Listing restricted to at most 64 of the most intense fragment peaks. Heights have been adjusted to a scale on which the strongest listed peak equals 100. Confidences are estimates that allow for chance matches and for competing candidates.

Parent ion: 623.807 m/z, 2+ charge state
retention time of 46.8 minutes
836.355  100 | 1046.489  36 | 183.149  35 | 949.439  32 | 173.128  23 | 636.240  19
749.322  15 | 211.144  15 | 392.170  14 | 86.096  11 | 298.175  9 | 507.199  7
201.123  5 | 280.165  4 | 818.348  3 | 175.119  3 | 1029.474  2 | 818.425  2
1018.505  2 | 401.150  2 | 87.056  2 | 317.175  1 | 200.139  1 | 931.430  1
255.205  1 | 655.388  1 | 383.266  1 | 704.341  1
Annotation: 175.119 [y1 +R] | 392.170 [y3 +C(+57.02)G] | 507.199 [y4 +D] | 636.240 [y5 +E] | 749.322 [y6 +I] | 836.355 [y7 +S] | 949.439 [y8 +L] | 1046.489 [y9 +P] | 201.123 [b2 +SI] | 298.175 [b3 +P] | 818.348 [y7-18] | 931.430 [y8-18] | 280.165 [b3-18] | 173.128 [a2] | 183.149 [internal IP-28] | 211.144 [internal IP] | 86.096 [immonium L/I]
Sequence: SIPLSIEDC(+57.02)GR (very high)
Modified residues: carbamidomethylation on C9 | Elemental formula: C51H87N15O19S | Theoretical neutral mass: 1245.6023 Da | Share of listed intensity explained: 95% | Bonds covered: 8 of 10 | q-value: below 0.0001 | Protein match: Spectrin alpha chain (A0A5K4F8H0) | Organism: Schistosoma mansoni | Measured neutral mass: 1245.599 Da | Residues whose order the peaks leave open: S1-I2, C9-G10

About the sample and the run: Organism of origin: Schistosoma mansoni. Proteins were subjected to digestion with trypsin. Instrument: Q Exactive HF.